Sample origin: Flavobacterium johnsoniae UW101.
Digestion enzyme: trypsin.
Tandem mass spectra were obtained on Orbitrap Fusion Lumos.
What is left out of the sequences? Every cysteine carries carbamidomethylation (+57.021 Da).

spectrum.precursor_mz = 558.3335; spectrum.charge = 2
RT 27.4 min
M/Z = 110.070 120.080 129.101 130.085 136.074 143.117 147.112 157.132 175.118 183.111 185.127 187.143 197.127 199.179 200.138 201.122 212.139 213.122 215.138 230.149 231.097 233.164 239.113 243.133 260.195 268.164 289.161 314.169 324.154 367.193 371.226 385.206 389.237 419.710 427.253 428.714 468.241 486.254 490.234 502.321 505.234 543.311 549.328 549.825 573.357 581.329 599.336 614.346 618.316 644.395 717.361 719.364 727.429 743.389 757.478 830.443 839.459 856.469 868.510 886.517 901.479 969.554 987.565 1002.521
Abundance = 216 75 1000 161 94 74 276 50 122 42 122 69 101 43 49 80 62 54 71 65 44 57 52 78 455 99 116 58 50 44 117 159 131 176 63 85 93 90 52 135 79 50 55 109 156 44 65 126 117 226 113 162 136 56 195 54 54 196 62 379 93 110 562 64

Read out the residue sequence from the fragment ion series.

The precursor ion at m/z 558.3335 carries charge 2+, so its neutral mass is 1114.652 Da.

y ladder, starting at 19.018 for water plus a proton, read from the C-terminus:
y1 147.112: +128.094 = K
y2 260.195: +113.083 = L/I
y3 389.237: +129.042 = E
y4 502.321: +113.084 = L/I
y5 573.357: +71.036 = A
y6 644.395: +71.038 = A
y7 757.478: +113.083 = L/I
y8 886.517: +129.039 = E
y9 987.565: +101.048 = T
MH+ - last y ion: 128.09 = K

Starting from a proton (1.007), the b series reads from the N-terminus:
b2 230.149: +229.142 = perhaps K + T (order unknown)
b? 543.311: +313.162 = a gap, not read here
b? 614.346: +71.035 = A
b? 727.429: +113.083 = L/I
b? 856.469: +129.040 = E
b? 969.554: +113.085 = L/I
MH+ less water exceeds the last b ion by 128.10, corresponding to K

The spectrum is assigned to KTELAAIELK, calculated mass 1114.660 Da. These steps cannot tell L from I.

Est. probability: 99%
Fragment matches:
  129.101 y1-18
  987.565 y9
  260.195 y2
  886.517 y8
  147.112 y1
  644.395 y6
  856.469 b8
  757.478 y7
  130.085 y1-17
  385.206 int. ELAA
  573.357 y5
  727.429 b7
  502.321 y4
  389.237 y3
  614.346 b6
  185.127 int. LA
  371.226 y3-18
  969.554 b9
  549.825 precursor-17^2
  243.133 int. EL
  215.138 int. EL-28
  230.149 b2
  427.253 int. AIEL
  212.139 b2-18
  868.510 y8-18
  314.169 int. ELA
  549.328 precursor-18^2
  213.122 b2-17
  157.132 int. LA-28
  543.311 b5
  231.097 int. TE